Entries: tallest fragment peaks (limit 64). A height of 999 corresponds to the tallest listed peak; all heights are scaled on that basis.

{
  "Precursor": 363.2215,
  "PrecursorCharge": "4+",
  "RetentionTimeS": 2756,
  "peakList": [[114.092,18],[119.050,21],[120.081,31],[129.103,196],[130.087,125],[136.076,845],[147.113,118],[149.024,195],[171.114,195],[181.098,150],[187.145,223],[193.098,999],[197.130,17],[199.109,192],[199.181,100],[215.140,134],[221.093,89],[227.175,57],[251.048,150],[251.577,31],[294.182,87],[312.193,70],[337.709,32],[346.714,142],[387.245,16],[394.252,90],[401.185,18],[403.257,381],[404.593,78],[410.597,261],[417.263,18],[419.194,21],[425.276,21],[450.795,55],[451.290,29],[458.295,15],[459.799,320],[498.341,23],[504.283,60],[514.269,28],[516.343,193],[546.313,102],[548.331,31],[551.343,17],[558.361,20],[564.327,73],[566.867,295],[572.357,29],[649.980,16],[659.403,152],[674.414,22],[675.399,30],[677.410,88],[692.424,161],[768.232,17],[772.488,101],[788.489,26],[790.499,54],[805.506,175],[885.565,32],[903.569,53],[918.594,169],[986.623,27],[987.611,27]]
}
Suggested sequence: GYPTLLLFRGGKK
Confidence: confident, 99%
PTMs: none
Molecular formula: C69H112N18O16
Error: +4.5 ppm
Source protein: Thioredoxin domain-containing protein 5 (TXNDC5, Q8NBS9)
Protein positions: 395-407
Interpreted peaks:
mz,ion
193.098,a2+
136.076,Imm-Y
403.257,y7++
459.799,y8++
566.867,y10++
410.597,y11+++
187.145,internal TL-CO
129.103,y1-H2O+
171.114,internal PT-CO
516.343,y9++
199.109,internal PT
805.506,y7+
918.594,y8+
692.424,y6+
181.098,internal PT-H2O
346.714,y6++
215.140,internal TL
130.087,y1-NH3+
147.113,y1+
199.181,internal LL-CO
221.093,b2+
294.182,internal PTL-H2O
312.193,internal PTL
227.175,internal LL
120.081,Imm-F
675.399,y6-NH3+
451.290,y8-NH3++
514.269,b5-H2O+
419.194,b4+
425.276,internal PTLL
401.185,b4-H2O+
417.263,internal LFR
197.130,internal TL-H2O

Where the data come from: Derived from Homo sapiens. The proteins were cleaved with trypsin. Dissociation method: HCD.